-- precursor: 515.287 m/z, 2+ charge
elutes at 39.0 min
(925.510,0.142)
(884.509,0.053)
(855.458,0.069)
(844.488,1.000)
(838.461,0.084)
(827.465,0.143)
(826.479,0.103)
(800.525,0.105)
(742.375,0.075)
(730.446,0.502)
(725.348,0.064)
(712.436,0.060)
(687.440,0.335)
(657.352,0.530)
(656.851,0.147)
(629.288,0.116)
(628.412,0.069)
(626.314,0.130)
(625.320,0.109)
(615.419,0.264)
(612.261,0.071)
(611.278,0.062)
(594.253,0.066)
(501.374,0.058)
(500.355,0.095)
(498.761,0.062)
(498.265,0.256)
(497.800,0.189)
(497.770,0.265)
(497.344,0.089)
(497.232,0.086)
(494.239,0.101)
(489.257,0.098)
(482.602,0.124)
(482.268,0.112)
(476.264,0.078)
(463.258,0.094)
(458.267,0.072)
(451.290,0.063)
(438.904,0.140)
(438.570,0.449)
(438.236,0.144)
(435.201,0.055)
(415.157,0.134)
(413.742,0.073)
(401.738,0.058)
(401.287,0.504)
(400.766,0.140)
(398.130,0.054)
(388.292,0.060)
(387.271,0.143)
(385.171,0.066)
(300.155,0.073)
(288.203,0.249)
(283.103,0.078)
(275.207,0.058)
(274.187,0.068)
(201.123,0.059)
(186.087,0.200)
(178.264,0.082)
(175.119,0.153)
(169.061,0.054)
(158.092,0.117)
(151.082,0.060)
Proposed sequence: NANDTIILR 99%
Modified residues: none
Calculated monoisotopic mass: 1028.5615 Da
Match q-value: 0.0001
Protein's organism: Homo sapiens
Residues whose order the peaks leave open: T5-I6
Ions assigned: 175.119 -> y1+, 288.203 -> y2+, 401.287 -> y3+, 615.419 -> y5+, 730.446 -> y6+, 844.488 -> y7+, 458.267 -> y8++, 186.087 -> b2+, 415.157 -> b4+, 629.288 -> b6+, 742.375 -> b7+, 855.458 -> b8+, 497.344 -> y4-NH3+, 712.436 -> y6-H2O+, 826.479 -> y7-H2O+, 827.465 -> y7-NH3+, 413.742 -> y7-H2O++, 169.061 -> b2-NH3+, 283.103 -> b3-NH3+, 398.130 -> b4-NH3+, 611.278 -> b6-H2O+, 612.261 -> b6-NH3+, 725.348 -> b7-NH3+, 158.092 -> a2+
Probably co-isolated: ETIGEILKK, charge 2, m/z 515.81; its peaks: 275.207 -> y2+, 388.292 -> y3+, 501.374 -> y4+, 687.440 -> y6+, 800.525 -> y7+, 884.509 -> b8+

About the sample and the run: Material from Homo sapiens was analysed. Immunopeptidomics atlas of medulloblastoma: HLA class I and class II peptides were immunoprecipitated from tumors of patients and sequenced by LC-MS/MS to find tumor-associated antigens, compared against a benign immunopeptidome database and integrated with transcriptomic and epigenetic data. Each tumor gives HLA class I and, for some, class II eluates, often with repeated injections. Sample details: material: brain tumor tissue; clinical group: medulloblastoma; extract: HLA class I immunoprecipitation (W6/32). The workflow contained no protease digestion step. Instrument: Orbitrap Fusion Lumos (fragmentation by CID).